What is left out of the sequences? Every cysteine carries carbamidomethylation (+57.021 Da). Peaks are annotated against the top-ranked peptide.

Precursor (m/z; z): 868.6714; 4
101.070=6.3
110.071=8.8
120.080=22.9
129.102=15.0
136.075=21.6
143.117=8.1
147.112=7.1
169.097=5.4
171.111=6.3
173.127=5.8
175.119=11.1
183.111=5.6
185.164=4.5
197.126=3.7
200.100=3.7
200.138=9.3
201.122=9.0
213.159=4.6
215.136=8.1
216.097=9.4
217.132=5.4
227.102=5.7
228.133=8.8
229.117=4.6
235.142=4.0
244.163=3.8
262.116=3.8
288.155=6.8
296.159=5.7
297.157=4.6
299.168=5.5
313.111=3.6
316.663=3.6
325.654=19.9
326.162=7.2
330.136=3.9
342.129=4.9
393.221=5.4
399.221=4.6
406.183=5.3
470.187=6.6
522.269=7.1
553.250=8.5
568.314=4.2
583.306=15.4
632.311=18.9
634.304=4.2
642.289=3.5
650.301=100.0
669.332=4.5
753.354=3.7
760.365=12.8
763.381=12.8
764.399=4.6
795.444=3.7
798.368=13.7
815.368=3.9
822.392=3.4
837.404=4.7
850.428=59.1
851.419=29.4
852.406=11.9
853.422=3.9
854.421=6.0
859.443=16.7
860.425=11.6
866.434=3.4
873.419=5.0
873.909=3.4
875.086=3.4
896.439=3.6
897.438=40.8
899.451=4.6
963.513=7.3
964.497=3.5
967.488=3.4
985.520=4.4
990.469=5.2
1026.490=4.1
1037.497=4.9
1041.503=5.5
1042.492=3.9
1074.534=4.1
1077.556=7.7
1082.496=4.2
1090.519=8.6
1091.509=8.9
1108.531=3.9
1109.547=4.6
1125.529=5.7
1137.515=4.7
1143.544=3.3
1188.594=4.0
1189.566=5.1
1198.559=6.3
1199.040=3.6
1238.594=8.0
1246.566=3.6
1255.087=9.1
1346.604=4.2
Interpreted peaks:
101.070 → imm(Q)
110.071 → imm(H)
120.080 → imm(F)
129.102 → a2
136.075 → imm(Y)
173.127 → int. IS-CO
175.119 → y1
183.111 → int. IS-H2O
197.126 → int. VP
200.138 → int. NI-CO
201.122 → int. IS
216.097 → int. SQ
227.102 → int. PE
228.133 → int. NI
229.117 → int. EV
325.654 → y5(2+)
326.162 → b6-H2O(2+)
330.136 → int. SQN
342.129 → int. PED
393.221 → b4
406.183 → y3
470.187 → int. PEDQ
522.269 → b5
553.250 → y4
650.301 → y5
669.332 → b6
763.381 → y6
798.368 → b7
850.428 → y7
897.438 → b8
963.513 → y8
990.469 → b17(2+)
1077.556 → y9
1090.519 → b19(2+)
1108.531 → y19-H2O(2+)
1125.529 → b20-NH3(2+)
1188.594 → y10-NH3
1189.566 → b21-NH3(2+)
1246.566 → b22-NH3(2+)
1255.087 → b22(2+)
1346.604 → b24-NH3(2+)
Suggested sequence: GVVHEFEVPEDQYILHSAESQNISLPFACR
Reliability: 99%
Alternatives: nothing close
Mods: only the fixed ones | Formula: C154H231N41O49S | Calculated mass: 3470.6565 Da | Error: -0.0 ppm | Intensity explained: 59% | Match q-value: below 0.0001 | Source protein: Ferredoxin C 2, chloroplastic (FDC2, Q9C7Y4) | Position in protein: 69-98 | Measured neutral mass: 3470.656 Da

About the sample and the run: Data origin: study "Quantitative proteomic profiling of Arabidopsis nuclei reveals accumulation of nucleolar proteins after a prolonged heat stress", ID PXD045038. The sample derives from Arabidopsis thaliana. The sample: strain: Col-0; material: seedling nuclei; time: 15-day-old seedlings; medium: MS medium with 1% sucrose; extract: nuclear protein extract. Enzyme used for proteolysis: trypsin. Analysis was carried out on Q Exactive Plus.